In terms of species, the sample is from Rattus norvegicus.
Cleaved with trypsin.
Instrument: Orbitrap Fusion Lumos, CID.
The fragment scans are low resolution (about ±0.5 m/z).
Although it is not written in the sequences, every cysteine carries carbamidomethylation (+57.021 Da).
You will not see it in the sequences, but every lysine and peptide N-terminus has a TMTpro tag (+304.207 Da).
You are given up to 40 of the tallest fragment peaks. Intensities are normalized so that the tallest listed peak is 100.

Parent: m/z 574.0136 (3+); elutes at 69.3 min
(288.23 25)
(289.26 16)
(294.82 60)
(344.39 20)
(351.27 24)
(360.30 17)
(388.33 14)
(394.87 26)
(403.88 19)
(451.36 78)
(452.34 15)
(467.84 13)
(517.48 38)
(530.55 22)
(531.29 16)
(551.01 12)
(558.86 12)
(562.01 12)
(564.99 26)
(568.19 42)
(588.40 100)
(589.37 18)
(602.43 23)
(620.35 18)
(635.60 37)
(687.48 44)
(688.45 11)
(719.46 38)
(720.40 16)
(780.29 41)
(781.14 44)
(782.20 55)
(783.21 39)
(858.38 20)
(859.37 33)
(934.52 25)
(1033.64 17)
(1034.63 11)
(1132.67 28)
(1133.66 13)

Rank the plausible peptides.
DLSVSQVVHK
Chance of being right: 99%

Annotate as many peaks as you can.
- y2, 588.40
- y1, 451.36
- y2++, 294.82
- y3, 687.48
- prec-H2O+++, 568.19
- b4, 719.46
- b7++, 517.48
- b9++, 635.60
- b8, 1132.67
- b5-H2O++, 394.87
- b6, 934.52
- b3-H2O, 602.43
- y3++, 344.39
- b5++, 403.88
- y2 isotope, 589.37
- b3, 620.35
- b4++, 360.30
- b7, 1033.64
- b4 isotope, 720.40
- y1 isotope, 452.34
- b6++, 467.84
- b8 isotope, 1133.66
- y7++, 551.01
- b7 isotope, 1034.63
- y3 isotope, 688.45

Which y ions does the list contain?
y1, y2, y3 and y7.